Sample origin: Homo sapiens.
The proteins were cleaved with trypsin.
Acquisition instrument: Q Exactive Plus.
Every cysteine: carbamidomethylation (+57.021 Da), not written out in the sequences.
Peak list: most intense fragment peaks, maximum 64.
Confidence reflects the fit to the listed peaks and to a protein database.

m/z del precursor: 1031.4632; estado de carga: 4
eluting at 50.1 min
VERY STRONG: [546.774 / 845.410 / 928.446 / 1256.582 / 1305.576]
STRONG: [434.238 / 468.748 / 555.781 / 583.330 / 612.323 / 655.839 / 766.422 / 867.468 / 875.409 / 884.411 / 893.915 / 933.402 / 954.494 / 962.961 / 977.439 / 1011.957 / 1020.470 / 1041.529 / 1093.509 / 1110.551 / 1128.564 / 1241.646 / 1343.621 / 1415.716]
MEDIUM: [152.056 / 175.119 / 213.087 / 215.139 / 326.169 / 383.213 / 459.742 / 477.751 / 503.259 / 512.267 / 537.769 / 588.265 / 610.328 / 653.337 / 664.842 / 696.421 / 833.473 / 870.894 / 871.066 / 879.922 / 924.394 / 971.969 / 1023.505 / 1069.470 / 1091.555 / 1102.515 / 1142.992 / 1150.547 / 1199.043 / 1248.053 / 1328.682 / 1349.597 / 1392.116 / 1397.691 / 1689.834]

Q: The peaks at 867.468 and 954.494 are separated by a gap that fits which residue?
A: The residue mass of serine (S) is 87.032, which matches the gap of 87.026.

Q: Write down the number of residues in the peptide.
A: Residue count: 36.

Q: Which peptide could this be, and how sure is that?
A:
* RPPSQSLTSSSLSSPDIFDS[Phospho]PS[Phospho]PEEDKEEHISLAHR (98%)

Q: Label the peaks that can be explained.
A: [(928.446, "y16-H3PO4++"), (1305.576, "y22-H3PO4++"), (845.410, "y14++"), (1110.551, "b11-H2O+"), (1128.564, "b11+"), (434.238, "b8++"), (555.781, "b11-H2O++"), (1011.957, "y17-H3PO4++"), (766.422, "b7+"), (867.468, "b8+"), (1241.646, "b12+"), (468.748, "b9-H2O++"), (612.323, "b12-H2O++"), (583.330, "y5+"), (1415.716, "b14+"), (954.494, "b9+"), (1041.529, "b10+"), (977.439, "y16++"), (655.839, "b13-H2O++"), (175.119, "y1+"), (213.087, "PD internal"), (1689.834, "y14+"), (1142.992, "y19-H3PO4++"), (879.922, "y15-H3PO4++"), (664.842, "b13++"), (512.267, "b10-H2O++"), (1397.691, "b14-H2O+"), (477.751, "b9++"), (215.139, "LT internal"), (1328.682, "b13+"), (383.213, "y3+"), (1069.470, "y18-H3PO4++"), (833.473, "y7+"), (653.337, "b6+"), (537.769, "y9-NH3++"), (696.421, "y6+"), (588.265, "PDIFD internal"), (610.328, "y10++"), (326.169, "PDI internal"), (1091.555, "y9+")]

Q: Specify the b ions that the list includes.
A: b6, b7, b8, b9, b10, b11, b12, b13 and b14.

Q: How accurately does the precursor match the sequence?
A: That is an error of -0.5 ppm, since the calculated m/z is 1031.4637.

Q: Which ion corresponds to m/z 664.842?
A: It is b13++ at m/z 664.842: the first 13 residues (RPPSQSLTSSSLS), charge 2+.